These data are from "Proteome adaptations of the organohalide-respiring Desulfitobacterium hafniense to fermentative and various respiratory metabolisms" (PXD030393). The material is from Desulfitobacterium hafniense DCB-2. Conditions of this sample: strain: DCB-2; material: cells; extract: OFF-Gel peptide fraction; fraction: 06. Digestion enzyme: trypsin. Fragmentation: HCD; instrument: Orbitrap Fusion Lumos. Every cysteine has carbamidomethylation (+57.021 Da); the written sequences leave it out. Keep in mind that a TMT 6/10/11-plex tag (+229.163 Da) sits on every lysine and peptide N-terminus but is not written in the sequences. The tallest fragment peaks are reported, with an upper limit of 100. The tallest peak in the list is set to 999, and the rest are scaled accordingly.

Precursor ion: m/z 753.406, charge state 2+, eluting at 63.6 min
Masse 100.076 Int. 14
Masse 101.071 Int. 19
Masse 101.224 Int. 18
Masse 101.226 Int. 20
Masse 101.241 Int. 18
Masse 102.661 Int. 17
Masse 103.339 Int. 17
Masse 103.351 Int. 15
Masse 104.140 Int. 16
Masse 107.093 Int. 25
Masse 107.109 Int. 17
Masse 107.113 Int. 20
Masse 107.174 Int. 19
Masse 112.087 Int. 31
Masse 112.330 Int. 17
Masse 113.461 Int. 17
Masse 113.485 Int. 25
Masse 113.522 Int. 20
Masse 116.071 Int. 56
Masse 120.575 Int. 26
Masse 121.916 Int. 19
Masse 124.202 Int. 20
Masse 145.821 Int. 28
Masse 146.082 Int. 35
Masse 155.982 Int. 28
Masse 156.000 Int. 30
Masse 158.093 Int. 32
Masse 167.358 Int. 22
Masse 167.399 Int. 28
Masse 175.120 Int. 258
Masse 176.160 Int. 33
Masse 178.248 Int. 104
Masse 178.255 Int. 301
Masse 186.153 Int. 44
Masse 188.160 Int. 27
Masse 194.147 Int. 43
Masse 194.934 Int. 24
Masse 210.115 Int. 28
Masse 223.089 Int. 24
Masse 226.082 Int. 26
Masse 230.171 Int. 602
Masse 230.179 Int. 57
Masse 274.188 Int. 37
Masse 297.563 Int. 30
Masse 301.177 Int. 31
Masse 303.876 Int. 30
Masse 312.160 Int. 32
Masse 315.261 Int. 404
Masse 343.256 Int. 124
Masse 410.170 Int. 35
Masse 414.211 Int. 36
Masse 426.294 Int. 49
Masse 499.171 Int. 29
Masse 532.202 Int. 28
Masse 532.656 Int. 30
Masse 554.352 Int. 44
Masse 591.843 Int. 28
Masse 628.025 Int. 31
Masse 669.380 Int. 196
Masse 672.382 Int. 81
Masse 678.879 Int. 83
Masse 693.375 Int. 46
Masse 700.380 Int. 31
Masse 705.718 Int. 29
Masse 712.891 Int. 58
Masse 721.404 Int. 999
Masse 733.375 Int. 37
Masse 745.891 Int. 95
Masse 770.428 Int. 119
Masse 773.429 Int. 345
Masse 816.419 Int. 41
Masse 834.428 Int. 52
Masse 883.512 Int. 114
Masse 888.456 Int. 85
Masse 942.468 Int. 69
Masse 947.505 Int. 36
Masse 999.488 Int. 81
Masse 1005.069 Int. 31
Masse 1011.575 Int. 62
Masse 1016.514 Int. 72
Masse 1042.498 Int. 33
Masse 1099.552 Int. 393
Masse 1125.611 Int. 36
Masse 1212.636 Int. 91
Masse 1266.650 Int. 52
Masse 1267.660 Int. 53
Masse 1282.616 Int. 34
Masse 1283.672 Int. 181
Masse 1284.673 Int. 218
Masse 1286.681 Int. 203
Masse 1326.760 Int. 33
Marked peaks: 175.120: y1 | 672.382: y6 | 773.429: y7 | 888.456: y8 | 1016.514: y9 | 343.256: b1 | 733.375: b4 | 834.428: b5 | 947.505: b6 | 158.093: y1-NH3 | 414.211: y4-NH3 | 999.488: y9-NH3 | 1099.552: y10-CH4SO | 426.294: b2-CH4SO | 554.352: b3-CH4SO | 669.380: b4-CH4SO | 770.428: b5-CH4SO | 816.419: b5-H2O | 883.512: b6-CH4SO | 1011.575: b7-CH4SO | 1125.611: b8-CH4SO | 315.261: a1 | 721.404: prec-CH4SO^2+ | 101.071: immonium Q | 112.087: immonium R-NH3 | 230.171: whole tag
Best match: IM[+15.9949]QDTIQNAAR
Match probability: 50%
Alternative assignments: IM[+15.9949]QDTLQNAAR (50%)
The sequence fits with Ile and with Leu.
Measured neutral mass: 1504.797 Da